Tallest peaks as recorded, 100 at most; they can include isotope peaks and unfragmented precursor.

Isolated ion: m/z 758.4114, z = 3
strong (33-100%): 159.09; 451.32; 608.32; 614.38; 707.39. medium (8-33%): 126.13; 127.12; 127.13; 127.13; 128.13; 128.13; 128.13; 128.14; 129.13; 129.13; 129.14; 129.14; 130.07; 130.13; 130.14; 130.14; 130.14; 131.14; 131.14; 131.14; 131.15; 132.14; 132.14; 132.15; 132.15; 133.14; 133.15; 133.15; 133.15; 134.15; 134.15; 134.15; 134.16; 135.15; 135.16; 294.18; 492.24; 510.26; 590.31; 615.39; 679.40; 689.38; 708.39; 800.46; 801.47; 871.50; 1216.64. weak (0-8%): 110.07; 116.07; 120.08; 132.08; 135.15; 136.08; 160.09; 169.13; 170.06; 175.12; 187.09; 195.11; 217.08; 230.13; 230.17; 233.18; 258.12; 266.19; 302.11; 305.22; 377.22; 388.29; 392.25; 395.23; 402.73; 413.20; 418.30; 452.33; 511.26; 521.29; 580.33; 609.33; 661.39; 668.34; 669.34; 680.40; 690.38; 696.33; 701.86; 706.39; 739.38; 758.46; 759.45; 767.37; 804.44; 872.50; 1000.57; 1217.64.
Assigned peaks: 451.32 y1, 614.38 y2, 800.46 y3, 871.50 y4, 392.25 b1, 521.29 b2, 608.32 b3, 707.39 b4, 804.44 b5, 1000.57 b7, 1216.64 b9, 590.31 b3-H2O, 689.38 b4-H2O, 580.33 a3, 679.40 a4, 195.11 int. PP, 217.08 int. ES, 230.13 int. WA-CO, 258.12 int. WA, 294.18 int. VPP, 302.11 int. DW, 395.23 int. PPVT, 413.20 int. ESVP, 510.26 int. PPVTD, 696.33 int. PPVTDW, 136.08 imm(Y), 159.09 imm(W), 305.22 intact tag, 126.13 reporter ion, 127.12 reporter ion, 127.13 reporter ion, 127.13 reporter ion, 128.13 reporter ion, 128.13 reporter ion, 128.13 reporter ion, 128.14 reporter ion, 129.13 reporter ion, 129.13 reporter ion, 129.14 reporter ion, 129.14 reporter ion, 130.13 reporter ion, 130.14 reporter ion, 130.14 reporter ion, 130.14 reporter ion, 131.14 reporter ion, 131.14 reporter ion, 131.14 reporter ion, 131.15 reporter ion, 132.14 reporter ion, 132.14 reporter ion, 132.15 reporter ion, 132.15 reporter ion, 133.14 reporter ion, 133.15 reporter ion, 133.15 reporter ion, 133.15 reporter ion, 134.15 reporter ion, 134.15 reporter ion, 134.15 reporter ion, 134.16 reporter ion, 135.15 reporter ion, 135.15 reporter ion, 135.16 reporter ion, 160.09 imm(W) isotope, 452.33 y1 isotope, 511.26 int. PPVTD isotope, 609.33 b3 isotope, 615.39 y2 isotope, 680.40 a4 isotope, 690.38 b4-H2O isotope, 708.39 b4 isotope, 801.47 y3 isotope, 872.50 y4 isotope, 1217.64 b9 isotope
Peptide: [+304.2071]-SESVPPVTDWAWYK[+304.2071], almost certain, 99%
PTMs: a TMTpro tag on the N-terminus and a TMTpro tag on K14 | Theoretical neutral mass: 2272.2025 Da | Share of listed intensity explained: 89% | Backbone bonds with an ion: 11 of 13 | Protein match: Basigin (BSG, P35613) | Position in protein: 244-257 | Observed mass: 2272.212 Da

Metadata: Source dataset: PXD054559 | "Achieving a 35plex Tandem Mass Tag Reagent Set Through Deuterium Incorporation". The biological source of the sample is Homo sapiens. The sample: material: cells. Digestion: trypsin. The spectra were recorded with HCD fragmentation.